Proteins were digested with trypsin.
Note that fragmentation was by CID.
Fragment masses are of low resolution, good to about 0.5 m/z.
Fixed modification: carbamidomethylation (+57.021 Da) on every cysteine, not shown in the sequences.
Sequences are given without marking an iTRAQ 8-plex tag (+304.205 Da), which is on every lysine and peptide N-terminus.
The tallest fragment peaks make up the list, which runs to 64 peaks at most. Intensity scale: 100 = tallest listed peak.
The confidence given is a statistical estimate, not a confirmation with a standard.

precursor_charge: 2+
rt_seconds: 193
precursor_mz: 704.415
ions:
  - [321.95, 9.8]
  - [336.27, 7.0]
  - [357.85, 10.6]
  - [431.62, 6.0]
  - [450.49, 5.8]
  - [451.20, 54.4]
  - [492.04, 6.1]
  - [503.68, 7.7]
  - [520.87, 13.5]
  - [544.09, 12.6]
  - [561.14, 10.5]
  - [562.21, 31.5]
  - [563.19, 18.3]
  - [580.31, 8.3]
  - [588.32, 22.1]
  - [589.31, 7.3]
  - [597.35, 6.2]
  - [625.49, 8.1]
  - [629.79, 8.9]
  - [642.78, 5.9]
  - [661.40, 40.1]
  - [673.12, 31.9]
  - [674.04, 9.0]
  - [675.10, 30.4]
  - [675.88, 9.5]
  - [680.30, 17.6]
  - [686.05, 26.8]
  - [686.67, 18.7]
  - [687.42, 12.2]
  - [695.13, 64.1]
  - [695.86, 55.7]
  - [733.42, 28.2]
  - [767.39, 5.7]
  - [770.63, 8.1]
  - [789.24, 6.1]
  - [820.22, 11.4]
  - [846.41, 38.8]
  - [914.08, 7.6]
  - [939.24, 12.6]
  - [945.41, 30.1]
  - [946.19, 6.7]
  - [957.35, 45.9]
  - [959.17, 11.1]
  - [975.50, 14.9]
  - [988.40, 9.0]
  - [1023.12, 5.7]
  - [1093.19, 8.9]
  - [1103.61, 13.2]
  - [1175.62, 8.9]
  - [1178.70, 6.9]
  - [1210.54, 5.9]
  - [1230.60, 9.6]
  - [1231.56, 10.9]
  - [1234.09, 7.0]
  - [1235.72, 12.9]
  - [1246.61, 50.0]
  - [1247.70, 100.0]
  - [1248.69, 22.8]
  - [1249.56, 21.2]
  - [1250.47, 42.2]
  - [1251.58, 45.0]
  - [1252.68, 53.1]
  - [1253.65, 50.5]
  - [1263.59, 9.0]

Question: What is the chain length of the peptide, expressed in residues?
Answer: Its length is 8 residues.

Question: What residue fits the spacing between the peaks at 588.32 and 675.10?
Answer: Delta = 86.78; match: serine (S) (residue mass 87.03).

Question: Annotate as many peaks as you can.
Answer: 451.20 is y1+; 588.32 is y2+; 675.10 is y3+; 789.24 is y4+; 846.41 is y5+; 945.41 is y6+; 562.21 is b3+; 733.42 is b5+; 820.22 is b6+; 957.35 is b7+; 695.13 is prec-H2O++; 589.31 is y2+ 13C

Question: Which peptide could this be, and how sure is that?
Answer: GTVGNSHK
Estimated confidence: very high

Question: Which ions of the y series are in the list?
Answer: y1, y2, y3, y4, y5 and y6.

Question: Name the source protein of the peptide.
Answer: Large ribosomal subunit protein uL5A (RPL11A, P0C0W9), residues 146 to 153 (other genes whose proteins hold it: 1).

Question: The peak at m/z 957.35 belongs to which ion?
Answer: m/z 957.35 is b7+: the first 7 residues (GTVGNSH), charge 1+.

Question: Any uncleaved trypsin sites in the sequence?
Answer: None.